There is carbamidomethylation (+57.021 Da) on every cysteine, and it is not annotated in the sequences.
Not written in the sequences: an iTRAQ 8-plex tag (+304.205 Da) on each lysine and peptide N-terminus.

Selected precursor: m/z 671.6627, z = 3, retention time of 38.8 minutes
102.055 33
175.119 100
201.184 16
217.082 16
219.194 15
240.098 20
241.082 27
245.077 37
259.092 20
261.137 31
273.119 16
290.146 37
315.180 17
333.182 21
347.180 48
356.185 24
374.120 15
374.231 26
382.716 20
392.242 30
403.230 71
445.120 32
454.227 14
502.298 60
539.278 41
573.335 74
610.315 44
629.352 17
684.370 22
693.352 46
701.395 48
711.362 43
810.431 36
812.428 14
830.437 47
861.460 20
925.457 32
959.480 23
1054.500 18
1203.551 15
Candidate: SM[Oxidation]ATVDEEEQAVLDR
How sure: 0.99
Molecular formula: C75[13C]7H137N22[15N]O33S | Theoretical neutral mass: 2011.9675 Da | Share of listed intensity explained: 77% | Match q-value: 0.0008 | Precursor neutral mass: 2011.966 Da | Residues the ladder does not order: none
Marked peaks: 102.055 E immonium, 175.119 y1, 217.082 internal-DE-CO, 241.082 internal-EE-H2O, 245.077 internal-DE, 259.092 internal-EE, 273.119 y2-NH3, 290.146 y2, 374.120 internal-DEE, 392.242 b1, 403.230 y3, 502.298 y4, 539.278 b2, 573.335 y5, 610.315 b3, 684.370 y6-NH3, 693.352 b4-H2O, 701.395 y6, 711.362 b4, 810.431 b5, 812.428 y7-H2O, 830.437 y7, 861.460 b6-CH4SO, 925.457 b6, 959.480 y8, 1054.500 b7, 1203.551 y10

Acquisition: Sample origin: Rattus rattus. Sample details: material: INS-1E insulinoma cells; strain: INS-1E. For digestion, trypsin was used. For these measurements the instrument was LTQ Orbitrap Velos and fragmentation was done by HCD.